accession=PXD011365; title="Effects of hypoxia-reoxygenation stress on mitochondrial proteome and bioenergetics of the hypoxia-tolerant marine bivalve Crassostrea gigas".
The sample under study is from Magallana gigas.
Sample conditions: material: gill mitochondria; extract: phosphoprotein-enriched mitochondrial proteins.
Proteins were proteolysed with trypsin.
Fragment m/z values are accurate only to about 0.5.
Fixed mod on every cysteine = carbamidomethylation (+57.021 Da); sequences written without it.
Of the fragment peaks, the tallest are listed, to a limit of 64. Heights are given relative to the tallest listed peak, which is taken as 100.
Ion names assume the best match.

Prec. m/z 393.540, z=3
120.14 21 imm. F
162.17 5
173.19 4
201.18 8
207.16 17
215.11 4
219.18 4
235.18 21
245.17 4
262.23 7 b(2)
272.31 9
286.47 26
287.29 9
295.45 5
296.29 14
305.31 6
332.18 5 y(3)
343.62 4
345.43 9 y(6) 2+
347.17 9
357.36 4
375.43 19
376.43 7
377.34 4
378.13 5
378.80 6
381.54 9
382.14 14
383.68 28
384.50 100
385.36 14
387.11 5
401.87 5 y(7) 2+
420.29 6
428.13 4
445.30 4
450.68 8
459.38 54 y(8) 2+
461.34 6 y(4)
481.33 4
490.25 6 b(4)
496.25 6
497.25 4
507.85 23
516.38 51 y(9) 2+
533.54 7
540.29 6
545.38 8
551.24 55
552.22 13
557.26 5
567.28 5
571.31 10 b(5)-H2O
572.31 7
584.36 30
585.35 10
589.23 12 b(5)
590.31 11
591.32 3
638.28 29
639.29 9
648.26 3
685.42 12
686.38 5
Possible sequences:
- FNDLVEEGKK (0.99)
Molecular formula: C52H83N13O18
Share of listed intensity explained: 23%
Bond coverage: 7 of 9
Neutral mass: 1177.598 Da
Residues whose order the peaks leave open: G8-K10